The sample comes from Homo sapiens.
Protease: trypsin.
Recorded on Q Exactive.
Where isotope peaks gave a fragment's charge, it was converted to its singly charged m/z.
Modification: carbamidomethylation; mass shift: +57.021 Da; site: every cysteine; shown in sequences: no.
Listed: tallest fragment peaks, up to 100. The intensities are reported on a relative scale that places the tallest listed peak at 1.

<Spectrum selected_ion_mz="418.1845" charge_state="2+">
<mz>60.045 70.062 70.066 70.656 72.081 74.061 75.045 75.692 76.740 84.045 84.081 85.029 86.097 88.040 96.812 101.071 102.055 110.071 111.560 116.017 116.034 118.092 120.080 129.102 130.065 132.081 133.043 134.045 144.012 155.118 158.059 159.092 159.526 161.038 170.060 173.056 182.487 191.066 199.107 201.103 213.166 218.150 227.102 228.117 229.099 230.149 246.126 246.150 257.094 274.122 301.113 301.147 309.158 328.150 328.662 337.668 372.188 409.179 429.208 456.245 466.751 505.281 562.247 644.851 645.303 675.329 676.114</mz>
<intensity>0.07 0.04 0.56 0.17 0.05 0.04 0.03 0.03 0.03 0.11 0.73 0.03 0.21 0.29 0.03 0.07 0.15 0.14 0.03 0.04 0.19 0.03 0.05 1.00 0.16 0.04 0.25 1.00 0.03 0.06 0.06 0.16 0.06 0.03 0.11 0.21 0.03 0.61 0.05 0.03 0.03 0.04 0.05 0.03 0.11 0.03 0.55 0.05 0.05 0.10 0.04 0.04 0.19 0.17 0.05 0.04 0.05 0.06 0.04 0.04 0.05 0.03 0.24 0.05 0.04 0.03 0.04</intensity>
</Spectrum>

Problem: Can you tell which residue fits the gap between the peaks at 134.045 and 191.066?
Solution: gap=57.021; residue=glycine (G); residue mass=57.021

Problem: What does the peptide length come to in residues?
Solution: Residues: 8.

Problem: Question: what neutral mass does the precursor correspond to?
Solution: 834.354 Da, the result of (m/z minus 1.00728) times 2.

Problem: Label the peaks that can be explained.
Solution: y1 134.05, y2 191.07, y6 562.25, y7 675.33, b2 274.12, b6 645.30, y1-18 116.03, y2-18 173.06, y4-18 301.11, a1 133.04, a2 246.13, prec-18(2+) 409.18, internal-KDGA 372.19, Imm-K-17 84.08, Imm-L/I 86.10, Imm-D 88.04

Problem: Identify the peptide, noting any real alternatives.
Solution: CLKDGAGD
Estimated confidence: 90%

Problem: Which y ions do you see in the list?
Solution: y1, y2, y6 and y7.